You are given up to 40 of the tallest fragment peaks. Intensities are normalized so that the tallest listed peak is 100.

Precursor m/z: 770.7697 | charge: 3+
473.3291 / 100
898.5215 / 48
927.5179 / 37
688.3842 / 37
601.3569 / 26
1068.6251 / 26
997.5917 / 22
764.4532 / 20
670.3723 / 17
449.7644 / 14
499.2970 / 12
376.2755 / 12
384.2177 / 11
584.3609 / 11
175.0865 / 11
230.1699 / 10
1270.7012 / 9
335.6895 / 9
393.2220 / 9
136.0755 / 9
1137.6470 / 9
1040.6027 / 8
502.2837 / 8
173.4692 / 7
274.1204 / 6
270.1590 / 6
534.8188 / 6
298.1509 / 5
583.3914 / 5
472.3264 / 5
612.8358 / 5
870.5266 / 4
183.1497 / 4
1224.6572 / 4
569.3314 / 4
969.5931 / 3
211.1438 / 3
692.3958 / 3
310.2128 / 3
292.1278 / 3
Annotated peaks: 473.3291 -> y2; 898.5215 -> b7; 927.5179 -> y5; 688.3842 -> b5; 601.3569 -> b4; 1068.6251 -> b9; 997.5917 -> b8; 764.4532 -> y4; 670.3723 -> b5-H2O; 376.2755 -> y1; 584.3609 -> y3-NH3; 230.1699 -> intact tag; 1270.7012 -> b10; 136.0755 -> imm Y; 1040.6027 -> y6; 502.2837 -> b3; 274.1204 -> internal AW(ox); 870.5266 -> a7; 183.1497 -> internal PL-CO; 969.5931 -> a8; 211.1438 -> internal PL; 310.2128 -> internal PLV; 292.1278 -> internal YQ
Peptide matches: {"(tmt)-NSAVSPLVAW(ox)IYYQPK(tmt)": 0.90}
Theoretical neutral mass: 2309.2825 Da | Explained intensity: 77% | Source protein: Flagellar associated protein (CHLRE_02g081050v5, A0A2K3E0J7) | Location: 246-261 | Measured neutral mass: 2309.287 Da

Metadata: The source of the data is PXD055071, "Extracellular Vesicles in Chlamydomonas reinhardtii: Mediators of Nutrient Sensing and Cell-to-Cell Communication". Organism: Chlamydomonas reinhardtii. Recorded for this sample: material: extracellular vesicles from culture medium. Protease used: trypsin. Setup: Orbitrap Fusion, HCD.